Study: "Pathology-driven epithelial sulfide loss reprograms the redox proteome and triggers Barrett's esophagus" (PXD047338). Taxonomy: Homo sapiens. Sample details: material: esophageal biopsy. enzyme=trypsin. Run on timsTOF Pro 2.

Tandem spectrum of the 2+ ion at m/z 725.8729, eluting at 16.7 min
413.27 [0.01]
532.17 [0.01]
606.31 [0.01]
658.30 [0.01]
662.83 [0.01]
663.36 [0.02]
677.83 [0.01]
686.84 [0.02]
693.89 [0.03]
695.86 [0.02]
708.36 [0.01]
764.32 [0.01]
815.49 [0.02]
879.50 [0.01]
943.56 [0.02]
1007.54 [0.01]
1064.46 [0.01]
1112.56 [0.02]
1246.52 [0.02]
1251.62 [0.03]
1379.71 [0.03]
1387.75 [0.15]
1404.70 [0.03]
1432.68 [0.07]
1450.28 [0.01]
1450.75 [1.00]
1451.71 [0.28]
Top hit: AKDEQSAVSM(+15.99)LKK
Posterior probability: 90%
Formula: C60H107N17O22S
Theoretical neutral mass: 1449.7497 Da
Intensity explained: 61%
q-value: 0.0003
From protein: Spectrin beta chain, non-erythrocytic 1 (SPTBN1, Q01082)
Species: Homo sapiens
Neutral mass: 1449.731 Da
Peak assignments: precursor-CH4SO²⁺ at 693.89, y8 at 879.50, y9-CH4SO at 943.56, y9 at 1007.54, b11-CH4SO at 1112.56, y11 at 1251.62, y12 at 1379.71, precursor at 1450.75